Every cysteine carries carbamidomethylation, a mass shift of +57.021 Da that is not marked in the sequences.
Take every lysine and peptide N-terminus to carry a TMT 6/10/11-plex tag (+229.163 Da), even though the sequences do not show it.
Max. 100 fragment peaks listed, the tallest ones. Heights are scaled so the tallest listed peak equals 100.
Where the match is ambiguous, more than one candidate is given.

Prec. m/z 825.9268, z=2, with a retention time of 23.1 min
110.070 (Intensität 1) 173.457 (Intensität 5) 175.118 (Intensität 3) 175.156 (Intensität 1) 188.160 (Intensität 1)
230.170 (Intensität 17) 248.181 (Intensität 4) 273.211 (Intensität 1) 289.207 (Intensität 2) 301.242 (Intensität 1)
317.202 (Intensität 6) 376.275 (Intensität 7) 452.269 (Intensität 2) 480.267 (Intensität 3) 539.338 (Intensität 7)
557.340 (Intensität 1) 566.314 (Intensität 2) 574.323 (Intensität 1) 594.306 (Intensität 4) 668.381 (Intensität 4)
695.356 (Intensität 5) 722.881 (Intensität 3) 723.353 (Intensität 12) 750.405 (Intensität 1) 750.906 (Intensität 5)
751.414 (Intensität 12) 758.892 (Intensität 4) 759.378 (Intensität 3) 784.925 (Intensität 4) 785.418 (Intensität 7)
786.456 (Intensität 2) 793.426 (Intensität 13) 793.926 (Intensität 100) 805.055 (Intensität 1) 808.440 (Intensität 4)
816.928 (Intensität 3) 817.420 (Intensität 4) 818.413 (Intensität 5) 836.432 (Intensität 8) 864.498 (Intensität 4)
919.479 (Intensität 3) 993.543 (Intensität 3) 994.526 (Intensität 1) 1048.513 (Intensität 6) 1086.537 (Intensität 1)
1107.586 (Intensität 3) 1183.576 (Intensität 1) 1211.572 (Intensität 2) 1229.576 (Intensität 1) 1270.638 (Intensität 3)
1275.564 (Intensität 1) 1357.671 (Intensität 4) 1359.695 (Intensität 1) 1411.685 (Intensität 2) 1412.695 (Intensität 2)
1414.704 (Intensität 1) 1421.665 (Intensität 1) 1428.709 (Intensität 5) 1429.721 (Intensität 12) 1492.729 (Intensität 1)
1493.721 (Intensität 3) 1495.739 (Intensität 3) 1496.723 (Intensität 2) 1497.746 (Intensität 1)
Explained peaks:
cleaved tag: 230.170
a1: 289.207
b1: 317.202
y1: 376.275
a2: 452.269
b2: 480.267
y2: 539.338
a3: 566.314
b3: 594.306
y3: 668.381
a4: 695.356
b4: 723.353
y4-CH4SO: 751.414
parent-CH4SO++: 793.926
a5: 808.440
b5: 836.432
y5-CH4SO: 864.498
y6-CH4SO: 993.543
b7-CH4SO: 1048.513
y7-CH4SO: 1107.586
b8-CH4SO: 1211.572
b8: 1275.564
Proposed sequence: SYNELM(ox)EYK
How sure: 0.99
Elemental formula: C68[13C]8H117N13[15N]2O23S | Error: +0.8 ppm | Bond coverage: 8 of 8 | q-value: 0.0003 | Order taken from the database: none

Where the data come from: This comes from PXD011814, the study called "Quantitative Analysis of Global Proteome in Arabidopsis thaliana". The biological source of the sample is Arabidopsis thaliana. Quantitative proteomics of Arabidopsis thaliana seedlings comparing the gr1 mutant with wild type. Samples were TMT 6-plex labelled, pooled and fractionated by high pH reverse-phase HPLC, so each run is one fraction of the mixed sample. Experimental condition: material: seedling. Proteins were proteolysed with trypsin. The instrument in this experiment was Q Exactive; ions were fragmented by HCD.